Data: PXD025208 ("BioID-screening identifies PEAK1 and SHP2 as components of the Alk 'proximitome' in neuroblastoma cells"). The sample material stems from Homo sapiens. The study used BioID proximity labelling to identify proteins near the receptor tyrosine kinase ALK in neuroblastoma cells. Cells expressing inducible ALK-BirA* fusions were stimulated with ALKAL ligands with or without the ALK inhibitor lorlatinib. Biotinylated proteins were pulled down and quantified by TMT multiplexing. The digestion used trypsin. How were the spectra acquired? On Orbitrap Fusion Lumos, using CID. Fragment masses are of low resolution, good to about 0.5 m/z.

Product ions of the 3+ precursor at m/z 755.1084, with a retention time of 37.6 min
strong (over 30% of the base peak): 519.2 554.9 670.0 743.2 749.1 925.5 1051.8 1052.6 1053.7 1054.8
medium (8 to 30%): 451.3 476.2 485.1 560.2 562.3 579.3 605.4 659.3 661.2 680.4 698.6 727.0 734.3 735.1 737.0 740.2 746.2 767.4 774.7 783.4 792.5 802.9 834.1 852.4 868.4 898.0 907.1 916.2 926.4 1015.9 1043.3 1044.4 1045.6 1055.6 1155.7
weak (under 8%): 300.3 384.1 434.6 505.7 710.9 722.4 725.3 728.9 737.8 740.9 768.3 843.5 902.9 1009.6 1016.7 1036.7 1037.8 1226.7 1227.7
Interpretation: [TMTpro]-SK[TMTpro]NVATEGTSTQK[TMTpro]
Probability: 99%
Calculated monoisotopic mass: 2262.3001 Da
Bonds covered: 8 of 12
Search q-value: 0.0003
Protein match: ATP-dependent RNA helicase DDX24 (DDX24, Q9GZR7)
Residues: 104-116
Taxon: Homo sapiens
Measured neutral mass: 2262.303 Da
Residues the ladder does not order: S1-V4, T6-E7
Annotation: y4 2+ (384.1), y1 (451.3), b5 2+ (554.9), y2-NH3 (562.3), y2 (579.3), b7 2+ (670.0), y3 (680.4), b8 2+ (698.6), y4 (767.4), y4 13C (768.3), b10-H2O 2+ (783.4), b10 2+ (792.5), b11-H2O 2+ (834.1), y5 (868.4), b12-H2O 2+ (898.0), b12 2+ (907.1), y6 (925.5), y6 13C (926.4), a4 (1009.6), b4 (1037.8), y8 (1155.7), y9 (1226.7)